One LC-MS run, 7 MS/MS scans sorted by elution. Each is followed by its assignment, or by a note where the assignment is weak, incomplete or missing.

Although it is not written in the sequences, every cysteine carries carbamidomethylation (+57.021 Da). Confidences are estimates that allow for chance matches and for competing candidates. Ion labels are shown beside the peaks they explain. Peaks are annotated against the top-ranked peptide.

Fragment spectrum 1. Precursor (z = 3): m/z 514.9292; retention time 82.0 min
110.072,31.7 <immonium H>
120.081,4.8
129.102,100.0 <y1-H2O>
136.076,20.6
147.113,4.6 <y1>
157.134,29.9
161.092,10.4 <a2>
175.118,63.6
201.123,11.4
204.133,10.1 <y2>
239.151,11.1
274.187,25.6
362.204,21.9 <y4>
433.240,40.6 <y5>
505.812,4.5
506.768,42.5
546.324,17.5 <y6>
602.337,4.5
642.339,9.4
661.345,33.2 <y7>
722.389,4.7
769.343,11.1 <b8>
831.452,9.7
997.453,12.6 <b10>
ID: TSVDHGTALDLAGTGK
Confidence: 90%

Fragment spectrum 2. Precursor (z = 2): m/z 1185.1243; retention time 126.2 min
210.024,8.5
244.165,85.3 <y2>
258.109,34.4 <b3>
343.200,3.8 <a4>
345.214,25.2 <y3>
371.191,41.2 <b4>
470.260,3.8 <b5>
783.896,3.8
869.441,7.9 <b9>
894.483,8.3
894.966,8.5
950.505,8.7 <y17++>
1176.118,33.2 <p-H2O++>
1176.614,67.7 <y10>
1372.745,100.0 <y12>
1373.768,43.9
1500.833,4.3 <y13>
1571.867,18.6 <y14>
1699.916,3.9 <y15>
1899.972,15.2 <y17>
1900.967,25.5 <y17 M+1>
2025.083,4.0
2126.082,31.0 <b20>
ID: GEAIVAEQAQPVYLRDNVATPK
Confidence: 90%

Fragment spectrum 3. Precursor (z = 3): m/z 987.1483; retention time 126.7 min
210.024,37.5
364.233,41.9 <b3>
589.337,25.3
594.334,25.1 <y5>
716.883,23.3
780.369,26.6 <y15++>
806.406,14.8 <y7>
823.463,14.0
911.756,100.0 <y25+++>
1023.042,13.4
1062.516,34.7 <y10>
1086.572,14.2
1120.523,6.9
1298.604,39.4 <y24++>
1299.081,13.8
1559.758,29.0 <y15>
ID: ILHEDLDAFMSKPQSNAGQAPDGYAKR
Confidence: 60%
Runners-up: anything else 40%

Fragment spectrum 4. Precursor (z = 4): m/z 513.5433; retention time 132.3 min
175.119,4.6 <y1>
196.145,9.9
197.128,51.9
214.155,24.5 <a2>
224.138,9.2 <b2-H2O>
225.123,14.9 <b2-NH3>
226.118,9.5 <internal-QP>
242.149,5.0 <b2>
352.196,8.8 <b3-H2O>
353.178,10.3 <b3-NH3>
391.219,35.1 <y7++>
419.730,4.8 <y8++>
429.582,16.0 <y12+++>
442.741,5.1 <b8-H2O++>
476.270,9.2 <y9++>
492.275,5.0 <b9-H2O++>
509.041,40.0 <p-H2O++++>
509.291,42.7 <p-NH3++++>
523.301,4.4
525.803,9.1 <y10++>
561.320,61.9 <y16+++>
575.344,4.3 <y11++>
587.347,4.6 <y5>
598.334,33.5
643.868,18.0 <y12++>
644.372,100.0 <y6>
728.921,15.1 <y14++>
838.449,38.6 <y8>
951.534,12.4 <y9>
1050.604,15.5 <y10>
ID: QLQPQGIHVVIGHGAELVR
Confidence: 99%

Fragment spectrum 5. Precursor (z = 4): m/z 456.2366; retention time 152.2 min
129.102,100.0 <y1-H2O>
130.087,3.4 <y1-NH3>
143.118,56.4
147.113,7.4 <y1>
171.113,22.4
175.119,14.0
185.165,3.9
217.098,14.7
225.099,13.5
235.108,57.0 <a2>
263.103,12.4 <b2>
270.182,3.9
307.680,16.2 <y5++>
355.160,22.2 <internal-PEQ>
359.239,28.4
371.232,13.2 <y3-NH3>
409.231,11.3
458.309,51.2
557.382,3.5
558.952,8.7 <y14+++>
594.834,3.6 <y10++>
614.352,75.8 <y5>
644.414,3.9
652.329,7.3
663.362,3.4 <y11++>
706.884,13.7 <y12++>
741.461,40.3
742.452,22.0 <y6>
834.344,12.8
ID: FDFSHFEAVKPEQIK
Confidence: 50%
Runners-up: FDFSHFEAVKPEQLK 50%
These differ only by I and L, which have the same mass.
Another precursor seems to contribute: GIVLNEPSVVAIR (3+), giving b2 171.113, y1 175.119, b3 270.182, y3 359.239, y4 458.309, y6 644.414, y7 741.461

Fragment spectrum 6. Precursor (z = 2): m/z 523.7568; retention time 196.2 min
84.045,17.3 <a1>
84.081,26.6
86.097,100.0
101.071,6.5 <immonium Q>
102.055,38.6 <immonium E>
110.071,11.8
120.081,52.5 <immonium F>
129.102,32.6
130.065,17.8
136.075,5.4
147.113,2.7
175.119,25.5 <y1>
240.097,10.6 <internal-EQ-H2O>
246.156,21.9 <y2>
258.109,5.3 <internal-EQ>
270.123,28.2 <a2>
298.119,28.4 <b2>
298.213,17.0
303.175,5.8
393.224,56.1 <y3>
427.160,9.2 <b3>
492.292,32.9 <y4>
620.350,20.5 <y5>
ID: (-17.03)-QWEQVFAR
Confidence: 99%

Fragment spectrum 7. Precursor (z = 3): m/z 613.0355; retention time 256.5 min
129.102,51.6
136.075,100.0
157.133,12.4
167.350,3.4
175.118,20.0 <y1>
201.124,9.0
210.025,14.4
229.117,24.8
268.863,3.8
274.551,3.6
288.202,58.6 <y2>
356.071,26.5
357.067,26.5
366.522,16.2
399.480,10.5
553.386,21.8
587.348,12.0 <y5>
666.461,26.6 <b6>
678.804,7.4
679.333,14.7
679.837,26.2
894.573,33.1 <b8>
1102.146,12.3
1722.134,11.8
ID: RLIGLLIDLNEALDIR
Confidence: 90%

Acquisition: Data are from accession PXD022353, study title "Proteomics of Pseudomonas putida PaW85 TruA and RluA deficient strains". Taxon: Pseudomonas putida KT2440. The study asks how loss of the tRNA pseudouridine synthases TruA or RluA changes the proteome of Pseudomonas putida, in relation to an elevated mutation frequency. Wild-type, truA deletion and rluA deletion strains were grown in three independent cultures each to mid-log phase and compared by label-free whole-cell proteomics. Conditions of this sample: strain: PaW85 (KT2440 isogenic); material: whole cells; genotype: rluA deletion; medium: M9 glucose + casamino acids; time: mid-log phase. The digest was prepared with trypsin. MS/MS acquired on LTQ Orbitrap XL.